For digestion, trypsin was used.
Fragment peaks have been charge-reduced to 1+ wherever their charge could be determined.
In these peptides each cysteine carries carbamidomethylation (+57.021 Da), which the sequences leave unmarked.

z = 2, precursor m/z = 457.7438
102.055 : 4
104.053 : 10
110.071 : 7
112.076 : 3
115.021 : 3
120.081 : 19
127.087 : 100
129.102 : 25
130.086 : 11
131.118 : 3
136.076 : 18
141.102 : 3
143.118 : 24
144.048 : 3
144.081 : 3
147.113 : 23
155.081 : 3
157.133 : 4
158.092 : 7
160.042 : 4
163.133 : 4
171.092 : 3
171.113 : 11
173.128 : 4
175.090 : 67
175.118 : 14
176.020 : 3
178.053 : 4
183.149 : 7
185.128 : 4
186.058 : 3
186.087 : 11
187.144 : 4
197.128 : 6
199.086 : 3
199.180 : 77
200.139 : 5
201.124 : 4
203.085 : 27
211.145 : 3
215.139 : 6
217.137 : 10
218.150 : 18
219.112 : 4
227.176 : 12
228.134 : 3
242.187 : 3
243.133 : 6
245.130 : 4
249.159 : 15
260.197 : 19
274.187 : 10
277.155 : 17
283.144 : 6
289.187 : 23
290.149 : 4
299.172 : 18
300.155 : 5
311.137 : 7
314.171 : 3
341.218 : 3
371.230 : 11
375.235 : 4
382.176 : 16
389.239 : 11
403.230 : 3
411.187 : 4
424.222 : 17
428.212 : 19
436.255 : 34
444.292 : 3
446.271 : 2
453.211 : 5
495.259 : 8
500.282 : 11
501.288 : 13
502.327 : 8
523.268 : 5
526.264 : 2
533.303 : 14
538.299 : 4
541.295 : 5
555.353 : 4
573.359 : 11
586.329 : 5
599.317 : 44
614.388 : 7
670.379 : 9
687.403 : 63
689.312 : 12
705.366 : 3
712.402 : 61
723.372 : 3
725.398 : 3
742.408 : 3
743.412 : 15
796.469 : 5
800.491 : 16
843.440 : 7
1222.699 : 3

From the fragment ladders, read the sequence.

The precursor ion (m/z 457.7438, charge 2+) has a neutral mass of 913.473 Da.

From the C-terminus, the y series, with water plus one proton (19.018) as its origin:
y1 147.113: +128.095 = K
y2 218.150: +71.037 = A
y3 289.187: +71.037 = A
y4 436.255: +147.068 = F
y5 599.317: +163.062 = Y
y6 712.402: +113.085 = L/I
y7 843.440: +131.038 = M
Mass difference, last y ion to MH+: 71.04 = A

This spectrum was matched to AMLYFAAK, which has a computed mass of 913.473 Da. Caveat: nothing in these steps tells L from I.

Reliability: high, 99%
Peak assignments: 104.053 = imm M, 120.081 = imm F, 129.102 = y1-H2O, 130.086 = y1-NH3, 136.076 = imm Y, 147.113 = y1, 175.090 = a2, 200.139 = y2-H2O, 201.124 = y2-NH3, 203.085 = b2, 218.150 = y2, 289.187 = y3, 290.149 = int. FAA, 382.176 = int. YFA, 424.222 = int. LYF, 436.255 = y4, 453.211 = int. YFAA, 495.259 = int. LYFA, 599.317 = y5, 712.402 = y6, 843.440 = y7